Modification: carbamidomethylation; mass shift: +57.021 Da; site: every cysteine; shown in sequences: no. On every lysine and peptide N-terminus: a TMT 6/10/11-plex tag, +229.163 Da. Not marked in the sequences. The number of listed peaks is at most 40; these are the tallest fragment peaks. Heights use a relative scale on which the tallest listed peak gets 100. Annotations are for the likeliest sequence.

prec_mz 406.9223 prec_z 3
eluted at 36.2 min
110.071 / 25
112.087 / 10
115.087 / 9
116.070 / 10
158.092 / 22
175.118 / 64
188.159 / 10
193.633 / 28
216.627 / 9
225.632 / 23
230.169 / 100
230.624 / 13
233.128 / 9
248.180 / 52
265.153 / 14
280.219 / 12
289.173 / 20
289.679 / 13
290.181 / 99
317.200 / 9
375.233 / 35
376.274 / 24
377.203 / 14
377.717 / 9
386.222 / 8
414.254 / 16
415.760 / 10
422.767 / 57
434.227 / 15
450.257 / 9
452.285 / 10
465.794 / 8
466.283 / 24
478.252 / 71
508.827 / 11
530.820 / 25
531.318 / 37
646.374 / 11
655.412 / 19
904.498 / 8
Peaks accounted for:
mz,ion
112.087,Imm-R-17
158.092,y1-17
175.118,y1
230.169,tag ion
375.233,y3
414.254,b4-17^2
422.767,b4^2
466.283,b5^2
Candidate: KAADSLR
Posterior probability: 95%
Mods: only the fixed ones
Molecular formula: C47[13C]8H97N13[15N]2O15
Calculated mass: 1217.7498 Da
Precursor error: -3.8 ppm
Share of listed intensity explained: 34%

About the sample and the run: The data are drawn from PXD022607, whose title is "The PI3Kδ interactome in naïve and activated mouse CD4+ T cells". Biological source: Mus musculus. Protease: trypsin. Instrument = Q Exactive Plus; fragmentation = HCD.